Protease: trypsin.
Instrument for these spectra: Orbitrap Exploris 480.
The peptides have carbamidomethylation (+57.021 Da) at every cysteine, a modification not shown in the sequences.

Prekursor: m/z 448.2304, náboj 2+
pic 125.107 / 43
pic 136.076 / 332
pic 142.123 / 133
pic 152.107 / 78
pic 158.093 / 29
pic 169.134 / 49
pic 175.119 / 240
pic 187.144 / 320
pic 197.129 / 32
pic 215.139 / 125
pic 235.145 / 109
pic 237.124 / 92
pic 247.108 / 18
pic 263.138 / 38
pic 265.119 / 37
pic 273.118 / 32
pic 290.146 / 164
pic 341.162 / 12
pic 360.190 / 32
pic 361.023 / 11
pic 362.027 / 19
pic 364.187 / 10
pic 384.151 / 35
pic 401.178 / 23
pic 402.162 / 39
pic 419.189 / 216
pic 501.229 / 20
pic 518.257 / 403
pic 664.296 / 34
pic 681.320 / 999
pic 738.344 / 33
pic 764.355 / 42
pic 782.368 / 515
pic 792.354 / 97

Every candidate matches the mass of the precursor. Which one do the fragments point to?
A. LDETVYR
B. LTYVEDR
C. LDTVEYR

Choose B, LTYVEDR. The matched b and y ions number 2 for A, 8 for B and 2 for C.

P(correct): 99%
Peak labels: {"136.076": "Imm-Y", "158.093": "y1-NH3", "175.119": "y1", "187.144": "a2", "197.129": "b2-H2O", "215.139": "b2", "235.145": "YV-CO internal", "237.124": "TY-CO internal", "247.108": "TY-H2O internal", "263.138": "YV internal", "265.119": "TY internal", "273.118": "y2-NH3", "290.146": "y2", "341.162": "y5²⁺", "360.190": "b3-H2O", "364.187": "TYV internal", "401.178": "y3-H2O", "402.162": "y3-NH3", "419.189": "y3", "501.229": "y4-NH3", "518.257": "y4", "664.296": "y5-NH3", "681.320": "y5", "764.355": "y6-H2O", "782.368": "y6"}